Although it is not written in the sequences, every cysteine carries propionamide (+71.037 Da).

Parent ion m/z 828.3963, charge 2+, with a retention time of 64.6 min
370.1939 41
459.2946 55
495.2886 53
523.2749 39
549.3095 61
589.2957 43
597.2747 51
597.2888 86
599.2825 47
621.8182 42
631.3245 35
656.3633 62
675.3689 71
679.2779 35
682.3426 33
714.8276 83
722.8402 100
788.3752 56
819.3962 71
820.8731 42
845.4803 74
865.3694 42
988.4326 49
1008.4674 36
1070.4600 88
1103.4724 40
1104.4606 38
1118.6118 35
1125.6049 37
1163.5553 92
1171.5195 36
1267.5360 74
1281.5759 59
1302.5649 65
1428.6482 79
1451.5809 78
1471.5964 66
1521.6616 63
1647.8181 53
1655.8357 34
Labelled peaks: 459.2946 -> y4; 675.3689 -> y6 +SE; 845.4803 -> y8 +GI; 1281.5759 -> y11 +DM(ox)C; 1428.6482 -> y12 +F; 714.8276 -> y12(2+); 819.3962 -> p-18(2+)
Candidate sequences:
  NLFDM(ox)CGISEAQLK [fairly confident, 90%]
Modified residues: oxidation on M5; Elemental formula: C70H114N18O24S2; Precursor mass error: +5.2 ppm; Matched intensity: 22%; Cleavages seen: 5 of 13; Stretches of unproven order: N1-L2, D4-C6, G7-I8, S9-E10, A11-K14

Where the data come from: The sample derives from Homo sapiens. Proteins were proteolysed with trypsin. Measurements were performed with timsTOF Pro as the instrument.